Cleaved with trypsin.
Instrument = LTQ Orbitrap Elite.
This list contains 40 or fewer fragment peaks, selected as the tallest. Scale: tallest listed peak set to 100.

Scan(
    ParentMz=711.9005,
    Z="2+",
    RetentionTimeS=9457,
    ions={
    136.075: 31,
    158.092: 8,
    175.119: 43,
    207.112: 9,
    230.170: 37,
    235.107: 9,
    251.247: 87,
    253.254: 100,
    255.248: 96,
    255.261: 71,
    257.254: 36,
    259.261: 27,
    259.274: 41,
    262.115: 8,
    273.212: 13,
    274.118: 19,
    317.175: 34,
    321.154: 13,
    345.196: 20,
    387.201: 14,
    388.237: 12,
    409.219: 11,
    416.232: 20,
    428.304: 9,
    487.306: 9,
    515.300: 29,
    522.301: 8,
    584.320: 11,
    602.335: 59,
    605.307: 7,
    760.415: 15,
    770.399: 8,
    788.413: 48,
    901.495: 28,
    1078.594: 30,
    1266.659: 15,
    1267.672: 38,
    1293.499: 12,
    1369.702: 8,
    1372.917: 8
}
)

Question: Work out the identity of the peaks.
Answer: 175.119 [y1 +R], 409.219 [y3 +AY], 522.301 [y4 +I], 1078.594 [y9], 345.196 [b1 +(+229.16)-D], 416.232 [b2 +A], 515.300 [b3 +V], 602.335 [b4 +S], 788.413 [b5 +W], 901.495 [b6 +L], 158.092 [y1-NH3], 321.154 [y2-NH3], 584.320 [b4-H2O], 770.399 [b5-H2O], 388.237 [a2], 487.306 [a3], 760.415 [a5], 387.201 [SWL internal], 136.075 [immonium Y], 230.170 [cleaved tag]

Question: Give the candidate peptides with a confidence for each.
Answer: (+229.16)-DAVSWLIAYR 0.99

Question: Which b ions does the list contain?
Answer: b1, b2, b3, b4, b5 and b6.